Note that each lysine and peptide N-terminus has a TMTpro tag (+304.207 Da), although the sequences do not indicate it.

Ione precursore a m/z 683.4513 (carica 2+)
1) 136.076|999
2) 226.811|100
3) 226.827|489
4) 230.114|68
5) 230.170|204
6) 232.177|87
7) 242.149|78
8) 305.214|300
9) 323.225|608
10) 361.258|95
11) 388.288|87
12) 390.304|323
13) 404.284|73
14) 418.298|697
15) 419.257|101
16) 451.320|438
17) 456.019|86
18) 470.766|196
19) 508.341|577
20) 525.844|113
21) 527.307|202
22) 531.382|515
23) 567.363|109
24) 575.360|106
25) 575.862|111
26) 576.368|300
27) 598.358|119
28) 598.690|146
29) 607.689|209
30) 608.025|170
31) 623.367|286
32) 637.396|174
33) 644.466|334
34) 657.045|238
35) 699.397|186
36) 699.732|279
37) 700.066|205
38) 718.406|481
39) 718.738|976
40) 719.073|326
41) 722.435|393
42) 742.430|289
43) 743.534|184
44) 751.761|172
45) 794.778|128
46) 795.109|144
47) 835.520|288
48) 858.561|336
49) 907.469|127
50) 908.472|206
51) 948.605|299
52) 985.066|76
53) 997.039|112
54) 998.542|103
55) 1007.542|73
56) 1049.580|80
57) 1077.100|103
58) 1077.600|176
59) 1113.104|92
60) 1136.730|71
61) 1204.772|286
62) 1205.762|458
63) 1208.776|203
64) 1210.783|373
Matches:
- LILVDGK, probability 75%
- IIIVDGK, probability 20%
Mass alone cannot separate the I and L versions.
Measured neutral mass: 1364.888 Da
What each peak is, assuming the first: [(418.298, "b1+"), (508.341, "y2+"), (531.382, "b2+"), (451.320, "y1+"), (722.435, "y4+"), (858.561, "b5+"), (644.466, "b3+"), (390.304, "a1+"), (305.214, "intact tag"), (948.605, "y6+"), (835.520, "y5+"), (623.367, "y3+"), (743.534, "b4+")]

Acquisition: The sample was sourced from Bdellovibrio bacteriovorus HD100. Sample conditions: strain: HD100 and K-12 MG1655; material: cell pellet; genotype: wild type; medium: Ca/HEPES buffer. Enzyme used for proteolysis: trypsin. Spectra from Orbitrap Fusion Lumos.